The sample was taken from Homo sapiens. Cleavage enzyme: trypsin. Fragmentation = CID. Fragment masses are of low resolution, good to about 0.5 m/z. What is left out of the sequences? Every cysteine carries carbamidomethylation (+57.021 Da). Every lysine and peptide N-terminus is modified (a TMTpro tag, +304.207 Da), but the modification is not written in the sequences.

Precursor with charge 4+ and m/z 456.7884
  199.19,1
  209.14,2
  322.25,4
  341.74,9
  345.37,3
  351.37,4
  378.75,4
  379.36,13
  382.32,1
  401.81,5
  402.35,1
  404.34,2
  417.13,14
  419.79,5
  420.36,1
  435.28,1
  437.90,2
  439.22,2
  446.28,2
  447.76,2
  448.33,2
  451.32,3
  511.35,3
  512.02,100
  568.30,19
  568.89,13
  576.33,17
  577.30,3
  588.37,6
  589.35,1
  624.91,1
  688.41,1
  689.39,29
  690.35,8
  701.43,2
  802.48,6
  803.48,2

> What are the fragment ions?
451.32  y1 +K
588.37  y2 +H
701.43  y3 +L
351.37  y3 2+
419.79  y4 2+ +H
512.02  y6 2+ +LA
341.74  y6 3+
568.30  y7 2+ +I
379.36  y7 3+
417.13  y8 3+ +L
404.34  b1 +V
576.33  b3 +GD
689.39  b4 +L
802.48  b5 +I
401.81  b5 2+
577.30  b3 iso1
589.35  y2 iso1
690.35  b4 iso1
803.48  b5 iso1

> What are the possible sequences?
VGDLILAHLHK
Certainty: 99%

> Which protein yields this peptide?
mRNA export factor GLE1 (GLE1, Q53GS7), residues 516 to 526.

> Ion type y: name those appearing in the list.
y1, y2, y3, y4, y6, y7 and y8.